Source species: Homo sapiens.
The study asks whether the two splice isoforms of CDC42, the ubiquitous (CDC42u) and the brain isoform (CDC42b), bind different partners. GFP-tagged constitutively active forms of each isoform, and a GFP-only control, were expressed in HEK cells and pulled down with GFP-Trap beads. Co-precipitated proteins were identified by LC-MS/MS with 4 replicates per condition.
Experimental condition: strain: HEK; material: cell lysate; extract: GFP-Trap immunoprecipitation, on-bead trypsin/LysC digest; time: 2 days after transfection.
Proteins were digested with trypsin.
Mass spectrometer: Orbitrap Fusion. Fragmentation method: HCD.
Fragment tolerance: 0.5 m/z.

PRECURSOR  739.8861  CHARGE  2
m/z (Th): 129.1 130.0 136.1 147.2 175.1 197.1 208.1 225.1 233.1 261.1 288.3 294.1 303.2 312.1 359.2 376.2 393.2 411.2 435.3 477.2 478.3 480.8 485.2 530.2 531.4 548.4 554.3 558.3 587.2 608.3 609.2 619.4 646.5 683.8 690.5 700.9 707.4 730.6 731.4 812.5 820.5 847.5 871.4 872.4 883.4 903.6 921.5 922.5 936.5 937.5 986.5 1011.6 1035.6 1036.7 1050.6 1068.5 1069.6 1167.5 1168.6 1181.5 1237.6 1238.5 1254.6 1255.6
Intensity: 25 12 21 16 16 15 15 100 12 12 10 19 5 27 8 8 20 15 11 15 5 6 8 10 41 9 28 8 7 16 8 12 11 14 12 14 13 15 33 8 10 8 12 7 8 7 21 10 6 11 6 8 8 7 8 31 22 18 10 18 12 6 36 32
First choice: SHSVFTLVMTQTK
Confidence in the match: 0.99
Chemical formula: C65H107N17O20S | Share of listed intensity explained: 60% | Cleavages seen: 10 of 12 | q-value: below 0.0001 | Stretches of unproven order: S1-H2, Q11-T12
Marked peaks:
| m/z | ion |
|---|---|
| 129.1 | y1-H2O |
| 147.2 | y1 |
| 197.1 | a2 |
| 208.1 | b2-NH3 |
| 225.1 | b2 |
| 294.1 | b3-H2O |
| 312.1 | b3 |
| 359.2 | y3-NH3 |
| 376.2 | y3 |
| 393.2 | b4-H2O |
| 411.2 | b4 |
| 477.2 | y4 |
| 478.3 | y4 M+1 |
| 530.2 | a5 |
| 558.3 | b5 |
| 608.3 | y5 |
| 609.2 | y5 M+1 |
| 707.4 | y6 |
| 820.5 | y7 |
| 871.4 | b8 |
| 872.4 | b8 M+1 |
| 903.6 | y8-H2O |
| 921.5 | y8 |
| 922.5 | y8 M+1 |
| 1050.6 | y9-H2O |
| 1068.5 | y9 |
| 1069.6 | y9 M+1 |
| 1167.5 | y10 |
| 1168.6 | y10 M+1 |
| 1237.6 | y11-NH3 |
| 1238.5 | y11-NH3 M+1 |
| 1254.6 | y11 |
| 1255.6 | y11 M+1 |